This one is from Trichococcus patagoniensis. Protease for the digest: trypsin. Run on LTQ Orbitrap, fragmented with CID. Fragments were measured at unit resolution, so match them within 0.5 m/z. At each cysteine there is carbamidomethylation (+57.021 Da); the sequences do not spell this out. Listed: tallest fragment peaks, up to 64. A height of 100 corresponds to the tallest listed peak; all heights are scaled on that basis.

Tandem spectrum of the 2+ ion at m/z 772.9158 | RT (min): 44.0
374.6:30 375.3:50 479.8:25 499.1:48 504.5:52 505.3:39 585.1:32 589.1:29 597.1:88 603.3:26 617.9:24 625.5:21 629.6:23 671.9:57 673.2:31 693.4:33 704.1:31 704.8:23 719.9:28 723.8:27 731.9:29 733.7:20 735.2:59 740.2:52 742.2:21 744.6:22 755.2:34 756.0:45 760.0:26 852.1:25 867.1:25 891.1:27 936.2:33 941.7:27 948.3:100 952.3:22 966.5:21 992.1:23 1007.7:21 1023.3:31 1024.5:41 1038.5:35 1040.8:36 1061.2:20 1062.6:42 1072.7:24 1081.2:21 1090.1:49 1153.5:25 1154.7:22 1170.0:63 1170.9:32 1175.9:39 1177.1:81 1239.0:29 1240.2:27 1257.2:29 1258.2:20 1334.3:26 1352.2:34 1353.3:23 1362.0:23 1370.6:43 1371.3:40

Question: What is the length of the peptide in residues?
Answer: The peptide is 14 residues long.

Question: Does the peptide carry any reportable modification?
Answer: None.

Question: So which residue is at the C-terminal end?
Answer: Arginine, i.e. R.

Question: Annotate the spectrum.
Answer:
m/z 375.3: y3+ +SIR
m/z 504.5: y4+ +E
m/z 603.3: y5+ +V
m/z 948.3: y8+ +DET
m/z 589.1: y10++ +DI
m/z 744.6: y13++ +VIV
m/z 1370.6: b13+

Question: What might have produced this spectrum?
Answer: GVIVDIDETVESIR, 99%

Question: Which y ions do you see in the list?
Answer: y3, y4, y5, y8, y10 and y13.

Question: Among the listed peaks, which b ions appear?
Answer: b13.

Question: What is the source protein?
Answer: Cell division protein FtsA (ftsA, A0A2T5IR26), residues 60 to 73.

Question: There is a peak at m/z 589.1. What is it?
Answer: You are looking at y10++ at m/z 589.1, which corresponds to the last 10 residues (DIDETVESIR), charge 2+.